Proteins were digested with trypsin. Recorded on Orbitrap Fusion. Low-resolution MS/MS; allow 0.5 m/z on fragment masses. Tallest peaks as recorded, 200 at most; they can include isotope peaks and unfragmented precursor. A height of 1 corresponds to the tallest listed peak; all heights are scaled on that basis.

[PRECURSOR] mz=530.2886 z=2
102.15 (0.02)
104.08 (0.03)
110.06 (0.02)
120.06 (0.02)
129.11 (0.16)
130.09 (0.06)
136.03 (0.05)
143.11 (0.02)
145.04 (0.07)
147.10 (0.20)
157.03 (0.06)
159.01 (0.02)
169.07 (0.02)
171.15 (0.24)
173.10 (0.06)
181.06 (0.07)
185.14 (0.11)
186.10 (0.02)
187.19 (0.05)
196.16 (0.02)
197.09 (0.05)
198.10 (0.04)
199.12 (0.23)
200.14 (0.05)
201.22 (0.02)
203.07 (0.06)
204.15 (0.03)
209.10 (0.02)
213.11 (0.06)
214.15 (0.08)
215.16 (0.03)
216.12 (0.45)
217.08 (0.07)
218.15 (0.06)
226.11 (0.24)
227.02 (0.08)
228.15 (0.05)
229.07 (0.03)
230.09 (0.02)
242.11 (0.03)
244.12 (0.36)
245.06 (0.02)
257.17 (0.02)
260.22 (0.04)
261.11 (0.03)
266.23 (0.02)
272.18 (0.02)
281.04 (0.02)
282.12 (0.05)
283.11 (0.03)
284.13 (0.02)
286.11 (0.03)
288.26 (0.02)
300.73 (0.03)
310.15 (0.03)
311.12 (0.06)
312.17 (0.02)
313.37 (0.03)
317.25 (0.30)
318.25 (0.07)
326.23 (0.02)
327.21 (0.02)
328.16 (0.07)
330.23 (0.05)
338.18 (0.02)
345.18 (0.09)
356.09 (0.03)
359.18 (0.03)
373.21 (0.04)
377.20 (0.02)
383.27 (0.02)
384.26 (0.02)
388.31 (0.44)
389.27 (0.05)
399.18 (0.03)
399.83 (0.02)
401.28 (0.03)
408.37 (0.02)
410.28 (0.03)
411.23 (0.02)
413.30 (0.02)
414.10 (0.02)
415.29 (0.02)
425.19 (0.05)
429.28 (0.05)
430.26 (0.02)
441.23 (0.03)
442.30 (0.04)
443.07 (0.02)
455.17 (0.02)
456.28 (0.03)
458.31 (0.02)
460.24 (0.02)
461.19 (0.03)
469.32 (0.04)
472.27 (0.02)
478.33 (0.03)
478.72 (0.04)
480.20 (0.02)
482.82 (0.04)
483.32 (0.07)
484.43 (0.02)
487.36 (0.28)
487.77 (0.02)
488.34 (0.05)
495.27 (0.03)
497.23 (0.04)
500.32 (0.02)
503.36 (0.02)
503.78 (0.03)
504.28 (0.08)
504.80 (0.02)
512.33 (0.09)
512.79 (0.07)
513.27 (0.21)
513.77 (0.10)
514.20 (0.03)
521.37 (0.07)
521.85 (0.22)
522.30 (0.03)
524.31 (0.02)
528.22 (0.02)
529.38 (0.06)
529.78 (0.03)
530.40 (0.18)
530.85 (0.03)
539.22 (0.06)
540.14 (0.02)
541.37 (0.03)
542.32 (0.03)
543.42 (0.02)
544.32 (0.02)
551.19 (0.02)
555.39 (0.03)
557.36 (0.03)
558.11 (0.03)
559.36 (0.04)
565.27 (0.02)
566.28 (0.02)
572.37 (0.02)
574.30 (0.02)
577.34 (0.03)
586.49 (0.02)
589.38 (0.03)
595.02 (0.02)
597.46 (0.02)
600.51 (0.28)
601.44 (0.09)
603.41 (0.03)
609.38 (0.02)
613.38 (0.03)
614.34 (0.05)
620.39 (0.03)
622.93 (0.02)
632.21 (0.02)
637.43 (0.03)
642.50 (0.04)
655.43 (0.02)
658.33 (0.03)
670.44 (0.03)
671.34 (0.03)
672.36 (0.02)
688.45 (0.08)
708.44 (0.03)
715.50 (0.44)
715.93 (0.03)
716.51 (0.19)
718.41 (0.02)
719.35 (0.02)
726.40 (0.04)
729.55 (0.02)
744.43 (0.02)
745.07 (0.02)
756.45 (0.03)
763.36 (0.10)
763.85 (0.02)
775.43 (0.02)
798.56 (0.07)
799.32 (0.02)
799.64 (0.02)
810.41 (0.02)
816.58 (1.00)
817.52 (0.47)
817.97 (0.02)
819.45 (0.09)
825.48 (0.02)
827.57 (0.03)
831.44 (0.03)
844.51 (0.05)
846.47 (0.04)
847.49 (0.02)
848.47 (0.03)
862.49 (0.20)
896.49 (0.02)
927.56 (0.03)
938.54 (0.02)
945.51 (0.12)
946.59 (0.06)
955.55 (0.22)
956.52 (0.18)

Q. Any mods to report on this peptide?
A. No modification to report.

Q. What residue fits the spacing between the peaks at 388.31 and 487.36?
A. Taking the difference yields 99.05, in agreement with valine (V), residue mass 99.07.

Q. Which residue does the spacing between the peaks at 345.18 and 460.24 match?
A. The observed gap, 115.06, agrees with the residue mass of aspartate (D), 115.03.

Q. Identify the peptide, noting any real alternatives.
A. {"NETDLVAGLK": "99%"}

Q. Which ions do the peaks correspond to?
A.
129.11  y1-H2O
147.10  y1
216.12  a2
226.11  b2-H2O
244.12  b2
260.22  y2
317.25  y3
328.16  b3-NH3
345.18  b3
388.31  y4
389.27  y4 13C
460.24  b4
487.36  y5
600.51  y6
601.44  y6 13C
715.50  y7
726.40  b7-NH3
816.58  y8
817.52  y8 13C
896.49  b9-NH3
927.56  y9-H2O
945.51  y9
946.59  y9 13C

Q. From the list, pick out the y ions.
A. y1, y2, y3, y4, y5, y6, y7, y8 and y9.

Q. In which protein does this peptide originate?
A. succinate dehydrogenase (Nmar_0258, A9A326), residues 462 to 471.

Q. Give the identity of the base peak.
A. m/z 816.58 represents y8, namely the last 8 residues (TDLVAGLK), charge 1+.

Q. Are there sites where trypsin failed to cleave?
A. Missed sites: 0.